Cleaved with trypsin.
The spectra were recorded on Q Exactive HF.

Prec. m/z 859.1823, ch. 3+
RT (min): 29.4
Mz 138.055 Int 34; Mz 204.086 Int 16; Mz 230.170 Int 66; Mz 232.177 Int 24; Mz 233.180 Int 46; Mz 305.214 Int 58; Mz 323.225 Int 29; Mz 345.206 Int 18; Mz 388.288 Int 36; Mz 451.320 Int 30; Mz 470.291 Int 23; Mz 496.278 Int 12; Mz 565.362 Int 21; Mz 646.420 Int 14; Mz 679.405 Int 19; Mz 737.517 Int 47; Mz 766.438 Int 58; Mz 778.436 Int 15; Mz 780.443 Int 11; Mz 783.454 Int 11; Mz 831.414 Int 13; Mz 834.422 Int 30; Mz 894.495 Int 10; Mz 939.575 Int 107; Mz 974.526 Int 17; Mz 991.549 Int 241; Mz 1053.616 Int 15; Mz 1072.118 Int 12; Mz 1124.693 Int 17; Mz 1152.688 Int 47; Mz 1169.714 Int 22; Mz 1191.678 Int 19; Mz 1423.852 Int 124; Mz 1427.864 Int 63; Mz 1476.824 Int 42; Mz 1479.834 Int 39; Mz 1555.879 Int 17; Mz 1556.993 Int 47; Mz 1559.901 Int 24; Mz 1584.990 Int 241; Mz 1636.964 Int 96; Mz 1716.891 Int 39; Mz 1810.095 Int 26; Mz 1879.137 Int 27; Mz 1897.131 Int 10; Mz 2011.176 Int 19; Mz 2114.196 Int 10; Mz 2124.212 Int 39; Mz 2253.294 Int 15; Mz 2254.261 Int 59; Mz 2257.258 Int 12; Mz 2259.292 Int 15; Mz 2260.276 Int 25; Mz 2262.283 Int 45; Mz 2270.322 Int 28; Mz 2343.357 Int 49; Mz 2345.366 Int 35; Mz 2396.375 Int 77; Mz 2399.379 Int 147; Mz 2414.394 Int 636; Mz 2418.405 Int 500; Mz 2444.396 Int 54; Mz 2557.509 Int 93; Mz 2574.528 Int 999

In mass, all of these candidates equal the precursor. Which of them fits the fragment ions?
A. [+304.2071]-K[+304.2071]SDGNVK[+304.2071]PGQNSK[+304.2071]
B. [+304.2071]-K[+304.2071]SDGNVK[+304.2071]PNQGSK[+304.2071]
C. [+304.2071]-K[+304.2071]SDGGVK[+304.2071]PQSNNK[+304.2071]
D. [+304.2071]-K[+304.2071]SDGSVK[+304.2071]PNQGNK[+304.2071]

C ([+304.2071]-K[+304.2071]SDGGVK[+304.2071]PQSNNK[+304.2071]). b and y ions matched: 6 for A, 5 for B, 18 for C and 7 for D.

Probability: 0.99
What each peak is: 305.214 (intact tag); 451.320 (y1+); 470.291 (b3++); 496.278 (y6++); 565.362 (y2+); 646.420 (int GGVK[+304.2071]); 679.405 (y3+); 737.517 (b1+); 766.438 (y4+); 894.495 (y5+); 939.575 (b3+); 974.526 (y6-NH3+); 991.549 (y6+); 1053.616 (b5+); 1124.693 (a6+); 1152.688 (b6+); 1423.852 (y7+); 1556.993 (a7+); 1584.990 (b7+); 1636.964 (y10+); 1810.095 (b9+); 1879.137 (b10-H2O+); 1897.131 (b10+); 2011.176 (b11+)